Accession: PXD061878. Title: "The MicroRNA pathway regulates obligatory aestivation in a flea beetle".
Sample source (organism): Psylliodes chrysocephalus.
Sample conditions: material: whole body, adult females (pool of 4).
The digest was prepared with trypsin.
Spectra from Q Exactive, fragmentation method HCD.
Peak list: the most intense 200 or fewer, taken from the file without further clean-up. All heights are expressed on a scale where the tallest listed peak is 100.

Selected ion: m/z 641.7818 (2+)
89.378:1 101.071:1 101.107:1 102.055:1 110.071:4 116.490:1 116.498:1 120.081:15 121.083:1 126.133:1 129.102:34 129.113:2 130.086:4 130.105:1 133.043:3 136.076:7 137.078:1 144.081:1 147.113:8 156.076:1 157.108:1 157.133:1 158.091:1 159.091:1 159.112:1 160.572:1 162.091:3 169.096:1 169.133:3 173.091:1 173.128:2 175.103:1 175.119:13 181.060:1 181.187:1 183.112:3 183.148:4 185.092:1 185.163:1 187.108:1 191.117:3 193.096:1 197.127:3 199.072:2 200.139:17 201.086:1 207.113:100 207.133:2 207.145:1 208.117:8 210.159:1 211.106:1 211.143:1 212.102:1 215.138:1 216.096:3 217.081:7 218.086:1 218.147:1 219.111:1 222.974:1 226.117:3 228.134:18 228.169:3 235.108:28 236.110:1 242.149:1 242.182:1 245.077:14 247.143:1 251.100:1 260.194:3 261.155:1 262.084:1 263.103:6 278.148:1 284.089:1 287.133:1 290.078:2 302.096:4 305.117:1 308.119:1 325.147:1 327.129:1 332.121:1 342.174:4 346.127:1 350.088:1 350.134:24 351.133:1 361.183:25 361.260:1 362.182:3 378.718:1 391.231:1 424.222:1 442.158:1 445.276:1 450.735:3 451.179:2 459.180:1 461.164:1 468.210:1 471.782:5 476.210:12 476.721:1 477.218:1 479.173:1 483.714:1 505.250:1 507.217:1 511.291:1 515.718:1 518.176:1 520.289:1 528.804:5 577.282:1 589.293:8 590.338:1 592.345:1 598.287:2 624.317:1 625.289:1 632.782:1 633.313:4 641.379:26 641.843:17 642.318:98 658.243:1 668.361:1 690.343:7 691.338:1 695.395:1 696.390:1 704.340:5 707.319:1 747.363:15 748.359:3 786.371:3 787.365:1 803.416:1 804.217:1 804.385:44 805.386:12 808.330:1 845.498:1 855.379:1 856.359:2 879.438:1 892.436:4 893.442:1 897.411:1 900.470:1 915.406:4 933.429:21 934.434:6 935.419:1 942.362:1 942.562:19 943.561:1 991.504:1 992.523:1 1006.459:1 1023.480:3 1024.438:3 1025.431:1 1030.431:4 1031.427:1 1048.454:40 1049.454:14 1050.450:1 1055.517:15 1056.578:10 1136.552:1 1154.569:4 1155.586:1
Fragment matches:
102.055	immonium E
120.081	immonium F
121.083	immonium F iso1
129.113	immonium R
157.108	y1-H2O
158.091	y1-NH3
175.119	y1
197.127	internal-TI-H2O
207.113	a2
208.117	a2 iso1
215.138	internal-TI
216.096	internal-GGT
217.081	internal-DE-CO
218.086	internal-DE-CO iso1
235.108	b2
236.110	b2 iso1
245.077	internal-DE
263.103	internal-FD
284.089	internal-DEG-H2O
287.133	y2-NH3
302.096	internal-DEG
332.121	b3-H2O
350.134	b3
361.183	y3
451.179	a4
459.180	y4-NH3
461.164	b4-H2O
476.210	y4
479.173	b4
589.293	y5
690.343	y6
747.363	y7
748.359	y7 iso1
786.371	y8-H2O
804.385	y8
805.386	y8 iso1
933.429	y9
934.434	y9 iso1
1048.454	y10
1049.454	y10 iso1
1050.450	y10 iso2
Sequence: SFDEGGTIDGER
Posterior probability: 99%
Modified residues: none
Molecular formula: C52H79N15O23
Monoisotopic mass: 1281.5473 Da
Mass error: +1.3 ppm
Intensity explained: 50%
Bond coverage: 9 of 11
Residues whose order the peaks leave open: S1-F2, G10-E11